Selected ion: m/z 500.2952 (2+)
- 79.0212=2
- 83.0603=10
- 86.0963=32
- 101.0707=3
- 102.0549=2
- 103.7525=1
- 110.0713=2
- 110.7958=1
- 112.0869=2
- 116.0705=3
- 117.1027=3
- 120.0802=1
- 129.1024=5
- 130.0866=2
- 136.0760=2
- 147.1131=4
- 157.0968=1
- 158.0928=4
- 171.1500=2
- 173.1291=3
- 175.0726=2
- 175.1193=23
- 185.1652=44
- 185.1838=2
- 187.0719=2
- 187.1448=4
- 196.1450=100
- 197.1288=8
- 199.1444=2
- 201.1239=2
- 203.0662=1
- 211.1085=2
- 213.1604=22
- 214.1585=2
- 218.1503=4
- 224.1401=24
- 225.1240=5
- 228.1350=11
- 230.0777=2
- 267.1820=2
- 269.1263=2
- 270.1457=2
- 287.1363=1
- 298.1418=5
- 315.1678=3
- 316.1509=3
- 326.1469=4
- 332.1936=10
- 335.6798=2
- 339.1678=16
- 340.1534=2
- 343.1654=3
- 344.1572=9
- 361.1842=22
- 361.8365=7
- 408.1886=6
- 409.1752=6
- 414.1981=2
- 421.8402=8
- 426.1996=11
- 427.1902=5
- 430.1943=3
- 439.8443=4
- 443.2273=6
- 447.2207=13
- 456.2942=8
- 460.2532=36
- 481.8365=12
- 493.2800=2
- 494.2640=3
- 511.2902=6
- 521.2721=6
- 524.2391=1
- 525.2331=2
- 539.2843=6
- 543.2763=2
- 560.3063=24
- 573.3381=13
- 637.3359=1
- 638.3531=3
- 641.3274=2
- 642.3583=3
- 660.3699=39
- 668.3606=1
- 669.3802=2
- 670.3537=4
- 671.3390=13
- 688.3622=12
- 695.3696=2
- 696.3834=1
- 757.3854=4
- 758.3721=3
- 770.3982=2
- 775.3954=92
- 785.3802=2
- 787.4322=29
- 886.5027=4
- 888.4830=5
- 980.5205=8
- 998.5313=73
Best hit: LVVQIDNAK (99%)
Chemical formula: C44H78N12O14; Monoisotopic mass: 998.5760 Da; Intensity explained: 25%; Bonds covered: 8 of 8; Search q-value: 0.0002; Precursor neutral mass: 998.576 Da
Peak identities: 86.0963 (immonium L/I); 101.0707 (immonium Q); 129.1024 (y1-H2O); 130.0866 (y1-NH3); 147.1131 (y1); 185.1652 (a2); 201.1239 (y2-NH3); 213.1604 (b2); 218.1503 (y2); 315.1678 (y3-NH3); 332.1936 (y3); 335.6798 (y6-H2O²⁺); 414.1981 (internal-IDNA); 430.1943 (y4-NH3); 447.2207 (y4); 543.2763 (y5-NH3); 560.3063 (y5); 670.3537 (y6-H2O); 671.3390 (y6-NH3); 688.3622 (y6); 787.4322 (y7); 886.5027 (y8)

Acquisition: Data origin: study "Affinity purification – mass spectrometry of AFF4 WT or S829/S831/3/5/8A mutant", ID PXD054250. The sample was sourced from Homo sapiens. Sample details: strain: HEK293T; material: cells; treatment: insulin; dose: 100 nM; time: 30 min; extract: anti-FLAG immunoprecipitation. The protein sample was treated with trypsin for digestion. Data were collected on Orbitrap Fusion Lumos. Fragment peaks have been charge-reduced to 1+ wherever their charge could be determined.